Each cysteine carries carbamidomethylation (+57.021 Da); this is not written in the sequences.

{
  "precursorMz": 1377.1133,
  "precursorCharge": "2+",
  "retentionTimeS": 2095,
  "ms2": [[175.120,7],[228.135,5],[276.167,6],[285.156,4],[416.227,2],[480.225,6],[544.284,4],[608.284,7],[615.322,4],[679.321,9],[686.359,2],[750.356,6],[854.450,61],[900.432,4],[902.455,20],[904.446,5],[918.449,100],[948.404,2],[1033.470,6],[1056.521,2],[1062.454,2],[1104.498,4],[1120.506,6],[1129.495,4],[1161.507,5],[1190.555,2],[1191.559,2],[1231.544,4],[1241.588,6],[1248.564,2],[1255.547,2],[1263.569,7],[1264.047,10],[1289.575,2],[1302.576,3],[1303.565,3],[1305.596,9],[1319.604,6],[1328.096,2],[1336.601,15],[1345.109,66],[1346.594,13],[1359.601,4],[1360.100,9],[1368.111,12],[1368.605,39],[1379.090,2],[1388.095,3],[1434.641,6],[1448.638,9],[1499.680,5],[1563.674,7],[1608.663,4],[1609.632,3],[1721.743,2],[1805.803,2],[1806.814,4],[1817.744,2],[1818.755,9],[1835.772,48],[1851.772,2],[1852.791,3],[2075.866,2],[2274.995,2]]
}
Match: NLGFGGGSEENKEEGGASDPAAAQGM[+15.9949]TR (0.99)
Chemical formula: C110H173N35O46S
Precursor mass error: +4.6 ppm
Explained intensity: 81%
Protein: Complexin-4 (CPLX4, Q7Z7G2)
Neutral mass: 2752.212 Da
Residues the ladder does not order: N1-L2, G7-E10, P20-A21, G25-M26
Peak assignments: 175.120 y_1; 228.135 b_2; 276.167 y_2; 285.156 b_3; 416.227 y_4-CH4SO; 480.225 y_4; 544.284 y_5-CH4SO; 608.284 y_5; 615.322 y_6-CH4SO; 679.321 y_6; 686.359 y_7-CH4SO; 750.356 y_7; 854.450 y_9-CH4SO; 900.432 y_9-H2O; 918.449 y_9; 948.404 b_10; 1033.470 y_10; 1062.454 b_11; 1104.498 y_22²⁺; 1120.506 y_11; 1161.507 y_24²⁺; 1190.555 b_12; 1191.559 y_12; 1231.544 y_13-NH3; 1241.588 y_14-CH4SO; 1248.564 y_13; 1263.569 y_26²⁺; 1302.576 b_13-NH3; 1305.596 y_14; 1319.604 b_13; 1345.109 precursor-CH4SO²⁺; 1368.111 precursor-H2O²⁺; 1368.605 precursor-NH3²⁺; 1434.641 y_15; 1448.638 b_14; 1499.680 y_16-CH4SO; 1563.674 y_16; 1805.803 y_18; 1806.814 y_18 M+1; 1817.744 b_19-H2O; 1818.755 b_19-NH3; 1835.772 b_19

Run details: Taxonomy: Homo sapiens. Peptides were produced with trypsin as the protease. Frag. method: HCD.